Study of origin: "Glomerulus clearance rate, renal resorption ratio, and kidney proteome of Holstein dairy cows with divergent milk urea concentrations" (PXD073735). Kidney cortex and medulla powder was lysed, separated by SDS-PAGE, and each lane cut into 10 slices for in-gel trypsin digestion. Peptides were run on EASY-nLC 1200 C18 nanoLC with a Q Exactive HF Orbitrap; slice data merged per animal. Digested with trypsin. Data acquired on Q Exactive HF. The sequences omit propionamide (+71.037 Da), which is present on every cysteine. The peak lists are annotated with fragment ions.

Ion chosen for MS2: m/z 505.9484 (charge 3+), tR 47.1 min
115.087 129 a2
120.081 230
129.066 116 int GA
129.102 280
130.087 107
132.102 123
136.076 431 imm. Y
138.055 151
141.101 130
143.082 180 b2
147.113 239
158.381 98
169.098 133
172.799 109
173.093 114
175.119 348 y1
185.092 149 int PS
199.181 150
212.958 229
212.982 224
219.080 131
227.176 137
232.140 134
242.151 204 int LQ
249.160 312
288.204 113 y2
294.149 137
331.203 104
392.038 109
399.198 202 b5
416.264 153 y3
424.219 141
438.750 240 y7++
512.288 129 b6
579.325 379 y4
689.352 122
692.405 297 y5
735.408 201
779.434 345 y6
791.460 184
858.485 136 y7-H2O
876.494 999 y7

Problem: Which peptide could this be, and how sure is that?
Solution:
* AAQGALQPSLYQIR (prob. 99%)

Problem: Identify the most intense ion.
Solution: The ion y7 gives the peak at m/z 876.494; it corresponds to the last 7 residues (PSLYQIR), charge 1+.